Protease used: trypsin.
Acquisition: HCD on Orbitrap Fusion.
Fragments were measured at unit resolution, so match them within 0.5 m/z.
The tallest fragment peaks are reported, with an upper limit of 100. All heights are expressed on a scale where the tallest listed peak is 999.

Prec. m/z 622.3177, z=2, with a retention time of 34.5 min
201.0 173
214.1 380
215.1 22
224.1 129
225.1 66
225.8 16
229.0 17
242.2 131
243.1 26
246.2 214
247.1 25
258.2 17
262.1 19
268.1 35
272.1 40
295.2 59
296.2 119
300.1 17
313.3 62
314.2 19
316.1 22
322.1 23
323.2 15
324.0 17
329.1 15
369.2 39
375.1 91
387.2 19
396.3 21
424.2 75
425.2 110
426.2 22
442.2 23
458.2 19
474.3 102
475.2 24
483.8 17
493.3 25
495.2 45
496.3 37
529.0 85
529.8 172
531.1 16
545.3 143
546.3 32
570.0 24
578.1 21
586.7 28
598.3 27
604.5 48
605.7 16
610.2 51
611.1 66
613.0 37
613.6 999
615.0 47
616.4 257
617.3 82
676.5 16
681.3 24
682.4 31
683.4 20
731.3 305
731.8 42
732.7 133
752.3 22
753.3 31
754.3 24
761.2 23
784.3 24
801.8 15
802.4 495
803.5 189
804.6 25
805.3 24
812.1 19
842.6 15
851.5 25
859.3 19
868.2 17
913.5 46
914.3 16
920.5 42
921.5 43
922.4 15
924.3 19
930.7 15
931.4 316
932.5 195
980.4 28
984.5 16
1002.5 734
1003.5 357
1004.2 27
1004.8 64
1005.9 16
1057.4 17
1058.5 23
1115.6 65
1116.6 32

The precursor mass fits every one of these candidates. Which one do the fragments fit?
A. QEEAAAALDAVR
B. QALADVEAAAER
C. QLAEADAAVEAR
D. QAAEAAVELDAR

Pick C, QLAEADAAVEAR. The b and y ion matches total 7 for A, 6 for B, 13 for C and 4 for D.

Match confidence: very high, 99%
Peak assignments:
214.1 a2
224.1 b2-H2O
242.2 b2
246.2 y2
295.2 b3-H2O
296.2 b3-NH3
313.3 b3
375.1 y3
424.2 b4-H2O
425.2 b4-NH3
426.2 b4-NH3+i
442.2 b4
474.3 y4
475.2 y4+i
495.2 b5-H2O
545.3 y5
546.3 y5+i
598.3 y6-H2O
610.2 b6-H2O
613.6 parent-H2O²⁺
616.4 y6
617.3 y6+i
681.3 b7-H2O
682.4 b7-NH3
731.3 y7
752.3 b8-H2O
753.3 b8-NH3
784.3 y8-H2O
802.4 y8
803.5 y8+i
913.5 y9-H2O
914.3 y9-H2O+i
931.4 y9
932.5 y9+i
1002.5 y10
1003.5 y10+i
1115.6 y11
1116.6 y11+i